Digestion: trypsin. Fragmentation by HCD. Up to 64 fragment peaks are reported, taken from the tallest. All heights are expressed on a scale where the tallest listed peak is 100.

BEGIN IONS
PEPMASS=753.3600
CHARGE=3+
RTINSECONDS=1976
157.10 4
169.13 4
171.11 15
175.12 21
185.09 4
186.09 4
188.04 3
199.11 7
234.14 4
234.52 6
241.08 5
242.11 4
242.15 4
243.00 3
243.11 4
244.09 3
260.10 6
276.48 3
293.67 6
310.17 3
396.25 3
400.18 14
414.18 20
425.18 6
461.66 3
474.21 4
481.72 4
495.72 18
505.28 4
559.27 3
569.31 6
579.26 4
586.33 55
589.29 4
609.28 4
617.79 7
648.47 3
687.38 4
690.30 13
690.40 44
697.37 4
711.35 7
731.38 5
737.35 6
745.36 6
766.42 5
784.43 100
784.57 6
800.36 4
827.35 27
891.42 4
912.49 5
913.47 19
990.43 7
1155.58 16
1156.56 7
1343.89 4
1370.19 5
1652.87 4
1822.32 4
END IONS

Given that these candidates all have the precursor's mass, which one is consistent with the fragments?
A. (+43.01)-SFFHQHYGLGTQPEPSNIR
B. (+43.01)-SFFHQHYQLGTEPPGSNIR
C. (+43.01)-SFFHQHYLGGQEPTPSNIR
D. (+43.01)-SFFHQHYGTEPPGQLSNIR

(+43.01)-SFFHQHYLGGQEPTPSNIR (C).

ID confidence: 0.99
Fragment annotation:
int. PS-CO 157.10
int. LG 171.11
y1 175.12
int. PS 185.09
int. GQ 186.09
int. PT 199.11
int. GGQ 243.11
b2-H2O 260.10
y5 2+ 293.67
int. TPSN 400.18
b6 2+ 414.18
b3 425.18
b7 2+ 495.72
y5-NH3 569.31
y5 586.33
b10 2+ 609.28
y6 687.38
b5 690.30
y7-H2O 766.42
y7 784.43
b6 827.35
y8 913.47
b7 990.43
y11 1155.58